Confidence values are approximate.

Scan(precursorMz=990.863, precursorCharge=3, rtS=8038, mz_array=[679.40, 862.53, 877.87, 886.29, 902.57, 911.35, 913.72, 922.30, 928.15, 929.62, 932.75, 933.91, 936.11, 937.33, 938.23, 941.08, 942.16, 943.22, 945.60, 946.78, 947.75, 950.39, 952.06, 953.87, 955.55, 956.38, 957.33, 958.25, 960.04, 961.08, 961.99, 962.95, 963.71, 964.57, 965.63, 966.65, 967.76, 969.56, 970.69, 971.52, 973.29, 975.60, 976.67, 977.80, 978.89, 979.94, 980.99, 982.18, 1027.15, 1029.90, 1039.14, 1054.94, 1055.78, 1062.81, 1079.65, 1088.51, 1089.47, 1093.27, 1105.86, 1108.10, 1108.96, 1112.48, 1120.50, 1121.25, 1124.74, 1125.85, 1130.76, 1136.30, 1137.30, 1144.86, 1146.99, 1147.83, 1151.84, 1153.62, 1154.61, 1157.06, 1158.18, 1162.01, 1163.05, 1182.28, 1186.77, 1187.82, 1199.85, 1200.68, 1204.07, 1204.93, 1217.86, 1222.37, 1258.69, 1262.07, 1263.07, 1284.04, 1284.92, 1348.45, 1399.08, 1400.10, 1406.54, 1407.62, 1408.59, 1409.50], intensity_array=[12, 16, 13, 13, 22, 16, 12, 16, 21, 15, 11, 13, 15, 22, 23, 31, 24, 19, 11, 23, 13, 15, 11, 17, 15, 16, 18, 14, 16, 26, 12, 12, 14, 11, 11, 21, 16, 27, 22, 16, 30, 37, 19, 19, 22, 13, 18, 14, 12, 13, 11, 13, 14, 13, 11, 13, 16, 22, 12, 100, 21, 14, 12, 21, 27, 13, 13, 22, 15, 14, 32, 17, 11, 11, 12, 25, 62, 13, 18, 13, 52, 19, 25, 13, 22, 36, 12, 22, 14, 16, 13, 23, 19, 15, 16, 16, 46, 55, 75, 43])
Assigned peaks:
- y(7), 862.53
- y(9) +LL, 1088.51
- y(17)^2+, 1146.99
- b(3) +(tmtpro)-VC(cam)D, 679.40
- b(18)^2+, 1348.45
- y(8) or y(14)^2+, 975.60
Leading candidate: (tmtpro)-VC(cam)DTLQGENK(tmtpro)ELLSQLEETR
P(correct): 0.95
Next best: none
PTMs: a TMTpro tag on the N-terminus, carbamidomethylation on C2 and a TMTpro tag on K10; Molecular formula: C113[13C]14H214N30[15N]4O44S; Explained intensity: 6%; Protein: Golgin subfamily B member 1 (GOLGB1, Q14789); Protein positions: 2278-2297; Measured neutral mass: 2969.567 Da

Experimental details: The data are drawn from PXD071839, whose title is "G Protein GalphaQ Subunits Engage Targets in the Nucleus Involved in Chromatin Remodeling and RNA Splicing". Sample: Homo sapiens. Sample details: strain: HEK293A; material: cells; extract: streptavidin pulldown of biotinylated proteins; multiplexed conditions: Galphaq(Q209L)-TurboID, Galphaq(wild type)-TurboID, TurboID-CaaX control. Peptides were generated by digestion with trypsin. Note that the data were acquired on Orbitrap Fusion with CID fragmentation. The fragment scans are low resolution (about ±0.5 m/z).